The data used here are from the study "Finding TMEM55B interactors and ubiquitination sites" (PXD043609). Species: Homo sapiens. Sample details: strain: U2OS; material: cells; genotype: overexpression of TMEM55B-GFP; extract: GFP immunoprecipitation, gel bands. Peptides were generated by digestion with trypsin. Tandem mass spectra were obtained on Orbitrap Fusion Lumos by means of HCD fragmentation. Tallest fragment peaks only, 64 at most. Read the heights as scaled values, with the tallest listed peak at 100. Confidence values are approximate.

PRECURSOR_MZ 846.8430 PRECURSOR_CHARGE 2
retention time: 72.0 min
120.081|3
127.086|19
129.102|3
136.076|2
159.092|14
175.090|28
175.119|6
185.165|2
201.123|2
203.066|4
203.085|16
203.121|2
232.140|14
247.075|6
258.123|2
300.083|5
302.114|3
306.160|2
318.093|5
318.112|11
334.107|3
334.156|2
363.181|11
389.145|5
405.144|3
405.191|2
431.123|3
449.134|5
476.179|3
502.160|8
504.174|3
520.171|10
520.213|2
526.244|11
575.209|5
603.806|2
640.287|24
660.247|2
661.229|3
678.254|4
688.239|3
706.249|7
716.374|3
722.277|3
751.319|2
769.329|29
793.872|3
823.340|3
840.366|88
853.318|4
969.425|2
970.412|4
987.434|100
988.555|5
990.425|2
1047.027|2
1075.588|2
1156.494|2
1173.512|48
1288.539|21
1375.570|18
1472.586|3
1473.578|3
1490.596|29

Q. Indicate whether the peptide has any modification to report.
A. The answer is no.

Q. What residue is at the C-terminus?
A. Arginine, symbol R.

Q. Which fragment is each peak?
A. 120.08 is F immonium; 136.08 is Y immonium; 159.09 is W immonium; 175.09 is a2; 175.12 is y1; 203.07 is internal-DS; 203.09 is b2; 232.14 is y2; 247.08 is internal-MD; 300.08 is internal-DSD-H2O; 302.11 is internal-DW; 306.16 is internal-WF-CO; 318.09 is internal-DSD; 318.11 is b3; 334.11 is internal-MDS; 334.16 is internal-WF; 363.18 is y3; 389.15 is internal-SDW; 405.14 is b4; 405.19 is internal-WFA; 449.13 is internal-MDSD; 502.16 is b5-H2O; 504.17 is internal-DSDW; 520.17 is b5; 526.24 is y4; 640.29 is y5; 678.25 is a6; 688.24 is b6-H2O; 706.25 is b6; 751.32 is y6-H2O; 769.33 is y6; 823.34 is y7-NH3; 840.37 is y7; 853.32 is b7; 969.43 is y8-H2O; 970.41 is y8-NH3; 987.43 is y8; 1156.49 is y9-NH3; 1173.51 is y9; 1288.54 is y10; 1375.57 is y11; 1472.59 is y12-H2O; 1473.58 is y12-NH3; 1490.60 is y12

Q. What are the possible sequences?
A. AMDSDWFAENYMGR
Conf.: almost certain

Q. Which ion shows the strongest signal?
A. m/z 987.434, ion y8, the last 8 residues (FAENYMGR), charge 1+.

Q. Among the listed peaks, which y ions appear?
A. y1, y2, y3, y4, y5, y6, y7, y8, y9, y10, y11 and y12.

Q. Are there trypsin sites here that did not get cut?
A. Count: 0.